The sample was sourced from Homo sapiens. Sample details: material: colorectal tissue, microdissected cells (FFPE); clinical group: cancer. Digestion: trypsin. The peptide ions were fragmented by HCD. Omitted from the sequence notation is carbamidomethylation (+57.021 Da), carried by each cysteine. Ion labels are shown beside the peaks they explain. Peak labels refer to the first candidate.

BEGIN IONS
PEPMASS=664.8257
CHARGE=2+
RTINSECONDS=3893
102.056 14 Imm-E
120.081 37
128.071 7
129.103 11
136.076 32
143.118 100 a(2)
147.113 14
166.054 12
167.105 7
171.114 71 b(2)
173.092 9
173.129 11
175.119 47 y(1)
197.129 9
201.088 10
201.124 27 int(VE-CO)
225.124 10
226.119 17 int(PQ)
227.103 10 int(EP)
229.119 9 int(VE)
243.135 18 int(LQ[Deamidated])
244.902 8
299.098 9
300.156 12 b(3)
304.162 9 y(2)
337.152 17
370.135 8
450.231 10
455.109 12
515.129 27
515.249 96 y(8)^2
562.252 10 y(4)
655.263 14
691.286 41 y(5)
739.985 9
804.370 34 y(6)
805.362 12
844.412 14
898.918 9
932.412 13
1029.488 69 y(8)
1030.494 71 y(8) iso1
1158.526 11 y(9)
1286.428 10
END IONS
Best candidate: AVEPQLQ[Deamidated]EEER (prob. 0.99)
Modified residues: deamidation on Q7
Chemical formula: C55H89N15O23
Theoretical neutral mass: 1327.6256 Da
Mass error: +8.5 ppm
Intensity explained: 66%
Cleavages seen: 7 of 10
Species: Homo sapiens